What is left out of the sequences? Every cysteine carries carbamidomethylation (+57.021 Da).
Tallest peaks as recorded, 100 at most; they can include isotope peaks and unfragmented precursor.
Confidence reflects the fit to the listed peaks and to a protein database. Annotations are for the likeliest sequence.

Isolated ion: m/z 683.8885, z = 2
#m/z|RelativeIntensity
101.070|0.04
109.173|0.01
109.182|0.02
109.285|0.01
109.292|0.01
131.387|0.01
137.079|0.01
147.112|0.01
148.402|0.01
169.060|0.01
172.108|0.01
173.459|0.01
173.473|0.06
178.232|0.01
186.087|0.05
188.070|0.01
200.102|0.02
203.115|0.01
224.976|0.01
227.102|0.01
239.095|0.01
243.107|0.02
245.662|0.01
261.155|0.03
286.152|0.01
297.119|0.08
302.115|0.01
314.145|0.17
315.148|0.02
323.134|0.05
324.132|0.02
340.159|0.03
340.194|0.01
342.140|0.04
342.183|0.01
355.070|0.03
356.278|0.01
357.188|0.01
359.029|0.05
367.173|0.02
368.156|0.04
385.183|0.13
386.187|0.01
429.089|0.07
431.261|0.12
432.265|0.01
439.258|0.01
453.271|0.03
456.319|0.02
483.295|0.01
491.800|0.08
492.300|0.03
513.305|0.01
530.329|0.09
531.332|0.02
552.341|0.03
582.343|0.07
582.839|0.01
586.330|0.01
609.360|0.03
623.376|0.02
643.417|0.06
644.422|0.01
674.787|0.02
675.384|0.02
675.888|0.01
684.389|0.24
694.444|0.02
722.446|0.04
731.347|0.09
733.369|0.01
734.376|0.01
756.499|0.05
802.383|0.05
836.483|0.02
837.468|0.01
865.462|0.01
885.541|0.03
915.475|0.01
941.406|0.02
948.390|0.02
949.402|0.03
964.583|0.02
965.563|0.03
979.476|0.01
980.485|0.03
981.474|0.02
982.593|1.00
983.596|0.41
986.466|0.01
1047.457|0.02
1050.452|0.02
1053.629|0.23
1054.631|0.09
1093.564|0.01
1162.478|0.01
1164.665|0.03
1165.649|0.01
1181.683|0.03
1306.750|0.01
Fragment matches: 147.11 y1 +K | 261.16 y2 +N | 431.26 y4 +GL | 530.33 y5 +V | 643.42 y6 +I | 756.50 y7 +L | 885.54 y8 +E | 982.59 y9 +P | 491.80 y9^2+ | 1053.63 y10 +A | 1181.68 y11 +Q | 186.09 b2 +AN | 314.15 b3 +Q | 385.18 b4 +A | 513.31 y5-NH3 | 964.58 y9-H2O | 965.56 y9-NH3 | 1164.67 y11-NH3 | 582.34 y11-H2O^2+ | 169.06 b2-NH3 | 297.12 b3-NH3 | 367.17 b4-H2O | 368.16 b4-NH3 | 286.15 a3 | 357.19 a4 | 172.11 int. QA-CO | 200.10 int. QA | 227.10 int. PE | 243.11 int. NQ | 453.27 int. PELI | 552.34 int. PELIV | 609.36 int. PELIVG | 101.07 immonium Q | 315.15 b3 13C | 386.19 b4 13C | 432.27 y4 13C | 492.30 y9^2+ 13C | 531.33 y5 13C | 582.84 y11-H2O^2+ 13C | 644.42 y6 13C | 983.60 y9 13C | 1054.63 y10 13C
Assignment: ANQAPELIVGLNK (confidence 99%)
Calculated mass: 1365.7616 Da
Precursor error: +0.6 ppm
Explained intensity: 70%
Protein: 60S ribosomal protein L36 (rpl36a, B6K1L0)
Protein positions: 2-14
Taxon: Schizosaccharomyces japonicus

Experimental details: The sample is from Schizosaccharomyces japonicus. Conditions of this sample: material: vegetative cells; genotype: Pab2-TurboID fusion; treatment: bait: Pab2-TurboID proximity labeling; extract: streptavidin enrichment of biotinylated proteins. Proteins were cut into peptides with trypsin. Acquired on Orbitrap Fusion with HCD.